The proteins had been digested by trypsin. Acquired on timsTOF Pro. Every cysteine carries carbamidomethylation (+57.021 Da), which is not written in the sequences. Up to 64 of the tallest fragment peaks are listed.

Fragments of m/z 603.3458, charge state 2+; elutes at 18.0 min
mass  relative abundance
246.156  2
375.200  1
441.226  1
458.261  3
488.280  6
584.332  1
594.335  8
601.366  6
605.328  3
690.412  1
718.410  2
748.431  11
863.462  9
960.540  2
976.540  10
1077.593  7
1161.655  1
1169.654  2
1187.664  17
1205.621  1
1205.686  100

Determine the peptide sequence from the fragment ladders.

Precursor neutral mass is 1204.677 Da (m/z 603.3458, charge state 2+).

y ladder from the C-terminus, baseline water + proton = 19.018:
y2 246.156: +227.138 = a gap that may be A + R, or L/I + N, or Q + V (this step gives no order)
y3 375.200: +129.044 = E
y4 488.280: +113.080 = L/I
y5 601.366: +113.086 = L/I
y6 748.431: +147.065 = F
y7 863.462: +115.031 = D
y8 976.540: +113.078 = L/I
y9 1077.593: +101.053 = T
Subtract the last y ion from the whole peptide (MH+): 128.09 = K

The b series is read from the N-terminus and starts from a proton (1.007):
b(n) 458.261: +457.254 = an unread stretch
b(n) 605.328: +147.067 = F
b(n) 718.410: +113.082 = L/I
b(n) 960.540: +242.130 = a gap that may be E + L/I, or K + N (this step gives no order)
What remains between the final b ion and the whole peptide (MH+, less water)? 227.13 = a gap that may be A + R, or L/I + N, or Q + V (this step gives no order)

What the steps support is KTLDFLLE[227.138]; they leave the rest open. I and L are not distinguished.

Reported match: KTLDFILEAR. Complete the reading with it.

The gap of 227.138 is AR, calculated 227.138.
Total: 1204.682 Da calculated, 1204.677 Da from the precursor.

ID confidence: 0.99
Identified fragments:
y(2) 246.156
y(3) 375.200
b(4) 458.261
y(4) 488.280
y(5)-17 584.332
p-18^2 594.335
y(5) 601.366
b(5) 605.328
a(6) 690.412
b(6) 718.410
y(6) 748.431
y(7) 863.462
b(8) 960.540
y(8) 976.540
y(9) 1077.593
p 1205.686